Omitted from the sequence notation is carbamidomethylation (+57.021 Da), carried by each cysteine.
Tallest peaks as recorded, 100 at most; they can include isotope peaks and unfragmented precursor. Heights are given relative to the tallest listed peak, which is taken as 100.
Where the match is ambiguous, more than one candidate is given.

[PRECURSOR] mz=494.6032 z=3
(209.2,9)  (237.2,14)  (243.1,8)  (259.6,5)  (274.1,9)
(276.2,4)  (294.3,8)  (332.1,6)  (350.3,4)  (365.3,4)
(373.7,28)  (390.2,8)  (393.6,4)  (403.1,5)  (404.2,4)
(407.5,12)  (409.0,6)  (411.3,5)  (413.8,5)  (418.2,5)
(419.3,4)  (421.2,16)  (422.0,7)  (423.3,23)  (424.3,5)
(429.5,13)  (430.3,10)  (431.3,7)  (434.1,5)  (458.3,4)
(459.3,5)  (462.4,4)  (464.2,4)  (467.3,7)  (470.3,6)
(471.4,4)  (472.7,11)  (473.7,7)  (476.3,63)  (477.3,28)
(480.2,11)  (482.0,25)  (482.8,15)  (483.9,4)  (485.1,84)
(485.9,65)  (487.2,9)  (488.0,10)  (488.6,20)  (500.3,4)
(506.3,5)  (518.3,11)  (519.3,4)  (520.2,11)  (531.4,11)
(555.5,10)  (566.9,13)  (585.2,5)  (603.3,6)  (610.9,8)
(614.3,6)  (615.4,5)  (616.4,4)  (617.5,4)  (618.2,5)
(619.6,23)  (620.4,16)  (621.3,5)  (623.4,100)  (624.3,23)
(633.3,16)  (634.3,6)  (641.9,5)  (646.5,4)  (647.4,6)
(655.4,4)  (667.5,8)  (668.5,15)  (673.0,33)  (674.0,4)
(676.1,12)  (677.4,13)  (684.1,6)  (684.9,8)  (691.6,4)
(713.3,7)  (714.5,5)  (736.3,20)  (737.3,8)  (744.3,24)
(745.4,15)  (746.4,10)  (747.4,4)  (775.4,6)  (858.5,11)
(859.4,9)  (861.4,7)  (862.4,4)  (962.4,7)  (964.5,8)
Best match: HVIAVTDLDKNEK [almost certain]
Modified residues: none
Formula: C64H108N18O22
Error: -0.5 ppm
Share of listed intensity explained: 34%
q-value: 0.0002
Annotation:
y2 276.2
y3 390.2
y4 518.3
y5 633.3
y6++ 373.7
y7 861.4
y8 962.4
y8++ 482.0
y9++ 531.4
y10++ 566.9
y11++ 623.4
y12++ 673.0
b2 237.2
b3 350.3
b4 421.2
b5 520.2
b7 736.3
b9 964.5
b12++ 668.5
a2 209.2
precursor-H2O+++ 488.6
y4 M+1 519.3
y5 M+1 634.3
b7 M+1 737.3
y7 M+1 862.4

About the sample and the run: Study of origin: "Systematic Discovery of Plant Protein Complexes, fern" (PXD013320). Taxon: Ceratopteris richardii. Digestion: trypsin. The instrument was Orbitrap Fusion. Low-resolution MS/MS; allow 0.5 m/z on fragment masses.